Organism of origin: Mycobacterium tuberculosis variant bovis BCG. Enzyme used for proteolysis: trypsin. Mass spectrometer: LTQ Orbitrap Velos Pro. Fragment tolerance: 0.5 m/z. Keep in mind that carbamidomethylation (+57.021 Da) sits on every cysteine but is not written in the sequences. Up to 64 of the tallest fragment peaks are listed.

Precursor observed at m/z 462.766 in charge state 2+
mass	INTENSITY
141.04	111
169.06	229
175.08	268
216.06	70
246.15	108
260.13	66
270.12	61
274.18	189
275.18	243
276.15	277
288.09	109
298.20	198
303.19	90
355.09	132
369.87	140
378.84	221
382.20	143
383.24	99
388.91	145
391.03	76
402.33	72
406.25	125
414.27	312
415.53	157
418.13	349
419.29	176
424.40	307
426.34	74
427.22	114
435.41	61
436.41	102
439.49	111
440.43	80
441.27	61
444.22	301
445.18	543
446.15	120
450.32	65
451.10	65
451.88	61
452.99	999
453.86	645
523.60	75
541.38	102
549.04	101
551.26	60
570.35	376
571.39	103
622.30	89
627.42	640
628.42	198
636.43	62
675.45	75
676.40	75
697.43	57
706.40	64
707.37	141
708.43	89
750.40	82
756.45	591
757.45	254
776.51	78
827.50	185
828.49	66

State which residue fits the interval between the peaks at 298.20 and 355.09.
They sit 56.89 apart, and that matches glycine (G) (residue mass 57.02).

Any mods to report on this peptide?
No modifications to list.

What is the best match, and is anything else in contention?
PAEGPAVKR [0.99]

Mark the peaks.
a2 (141.04), b2 (169.06), y1 (175.08), a3 (270.12), b3 (298.20), y2 (303.19), b4 (355.09), y7++ (378.84), y3 (402.33), y8++ (414.27), y5 (570.35), y5 M+1 (571.39), b7 (622.30), y6 (627.42), y6 M+1 (628.42), b8 (750.40), y7 (756.45), y7 M+1 (757.45), y8 (827.50), y8 M+1 (828.49)